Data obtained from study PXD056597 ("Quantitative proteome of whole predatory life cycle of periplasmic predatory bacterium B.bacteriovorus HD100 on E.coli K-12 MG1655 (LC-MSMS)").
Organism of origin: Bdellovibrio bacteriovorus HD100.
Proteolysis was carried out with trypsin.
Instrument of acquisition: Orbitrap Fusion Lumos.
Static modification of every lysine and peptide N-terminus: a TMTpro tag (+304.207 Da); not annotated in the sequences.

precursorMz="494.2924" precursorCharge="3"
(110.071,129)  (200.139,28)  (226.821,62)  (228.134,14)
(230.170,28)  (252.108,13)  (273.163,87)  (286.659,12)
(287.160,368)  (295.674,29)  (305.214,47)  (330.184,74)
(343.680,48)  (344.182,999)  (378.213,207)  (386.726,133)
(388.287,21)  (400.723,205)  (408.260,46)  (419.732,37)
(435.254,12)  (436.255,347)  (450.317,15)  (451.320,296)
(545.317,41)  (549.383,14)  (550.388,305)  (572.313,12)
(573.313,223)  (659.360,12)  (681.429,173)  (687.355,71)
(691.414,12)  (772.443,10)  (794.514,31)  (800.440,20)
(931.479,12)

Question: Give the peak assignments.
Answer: 451.320: y1 +K, 550.388: y2 +V, 681.429: y3 +M, 794.514: y4 +L, 436.255: b1 +M, 573.313: b2 +H, 287.160: b2(2+), 687.355: b3 +N, 344.182: b3(2+), 800.440: b4 +L, 400.723: b4(2+), 931.479: b5 +M, 408.260: a1, 545.317: a2, 659.360: a3, 772.443: a4, 200.139: int. NL-28, 228.134: int. NL, 252.108: int. HN, 110.071: H immonium, 305.214: cleaved tag

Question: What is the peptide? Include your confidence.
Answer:
  MHNLMVK, 99%